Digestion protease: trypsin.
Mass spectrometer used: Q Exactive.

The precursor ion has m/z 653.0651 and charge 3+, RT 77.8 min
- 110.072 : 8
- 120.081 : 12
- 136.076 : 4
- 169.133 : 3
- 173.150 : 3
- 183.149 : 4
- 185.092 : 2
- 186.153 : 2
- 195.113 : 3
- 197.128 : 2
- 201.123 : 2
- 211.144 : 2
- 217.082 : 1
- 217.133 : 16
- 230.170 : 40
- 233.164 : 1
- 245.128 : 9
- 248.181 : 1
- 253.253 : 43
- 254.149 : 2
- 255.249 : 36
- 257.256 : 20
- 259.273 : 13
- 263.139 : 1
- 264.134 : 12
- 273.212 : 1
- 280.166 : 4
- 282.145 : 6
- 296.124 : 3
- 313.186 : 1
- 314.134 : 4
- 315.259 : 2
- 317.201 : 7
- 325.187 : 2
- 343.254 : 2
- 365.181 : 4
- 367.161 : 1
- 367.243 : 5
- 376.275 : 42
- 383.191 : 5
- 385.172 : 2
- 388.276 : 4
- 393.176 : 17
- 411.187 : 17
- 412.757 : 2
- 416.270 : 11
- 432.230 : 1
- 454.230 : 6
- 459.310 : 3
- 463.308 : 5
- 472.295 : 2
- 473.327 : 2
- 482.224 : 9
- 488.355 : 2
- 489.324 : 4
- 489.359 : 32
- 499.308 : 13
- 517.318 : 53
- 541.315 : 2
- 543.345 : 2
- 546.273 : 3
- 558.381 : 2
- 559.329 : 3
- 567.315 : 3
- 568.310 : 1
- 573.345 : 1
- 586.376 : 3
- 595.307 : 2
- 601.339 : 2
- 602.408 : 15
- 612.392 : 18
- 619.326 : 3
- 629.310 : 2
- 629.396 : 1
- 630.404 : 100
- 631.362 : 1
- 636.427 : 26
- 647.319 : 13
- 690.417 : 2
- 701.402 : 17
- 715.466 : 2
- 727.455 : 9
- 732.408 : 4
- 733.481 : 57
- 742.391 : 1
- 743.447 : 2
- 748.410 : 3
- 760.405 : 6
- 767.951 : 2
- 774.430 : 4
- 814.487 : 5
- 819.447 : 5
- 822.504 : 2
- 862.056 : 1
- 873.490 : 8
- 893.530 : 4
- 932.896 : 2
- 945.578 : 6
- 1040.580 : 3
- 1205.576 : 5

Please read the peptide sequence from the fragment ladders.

The precursor appears at m/z 653.0651 with charge 3+; its neutral mass is 1956.173 Da.

y series, read from the C-terminus, starting from water plus a proton (19.018):
y1 376.275: +357.257 = K(+229.16)
y2 489.359: +113.084 = L/I
y3 636.427: +147.068 = F
y4 733.481: +97.054 = P
Subtracting the last y ion from MH+: 1223.70 = an unresolved gap

We read the b series from the N-terminus, starting from a proton (1.007):
b1 317.201: +316.194 = S with the terminal +229.16
b2 416.270: +99.069 = V
b3 517.318: +101.048 = T
b4 630.404: +113.086 = L/I
b5 727.455: +97.051 = P
b 1040.580: +313.125 = an unresolved gap

Joining the ladders at b 1040.580 and y 733.481: 184.13 = possibly A + L/I (order not shown)

Result: [TMT6plex]-SVTLP[313.125][184.13]PFLK[TMT6plex], incomplete where a mass is shown. I and L are not distinguished.

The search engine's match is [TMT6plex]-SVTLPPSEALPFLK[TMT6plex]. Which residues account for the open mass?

Gap 313.125 -> PSE (313.127)
Gap 184.13 -> AL (184.121)
Total: 1956.170 Da calculated, 1956.173 Da from the precursor.

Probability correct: 99%
Peaks accounted for:
- 120.081: F immonium
- 183.149: int(LP-28)
- 185.092: int(PS)
- 195.113: int(PP)
- 201.123: int(VT)
- 211.144: int(LP)
- 217.082: int(SE)
- 217.133: int(PF-28)
- 230.170: cleaved tag
- 245.128: int(PF)
- 264.134: int(PPS-18)
- 282.145: int(PPS)
- 296.124: int(PSE-18)
- 314.134: int(PSE)
- 317.201: b1
- 367.243: y4^2+
- 376.275: y1
- 385.172: int(PSEA)
- 388.276: a2
- 411.187: int(PPSE)
- 416.270: b2
- 482.224: int(PPSEA)
- 489.324: a3
- 489.359: y2
- 499.308: b3-18
- 517.318: b3
- 595.307: int(PPSEAL)
- 602.408: a4
- 612.392: b4-18
- 630.404: b4
- 636.427: y3
- 715.466: y4-18
- 727.455: b5
- 733.481: y4
- 893.530: b7-18
- 1040.580: b8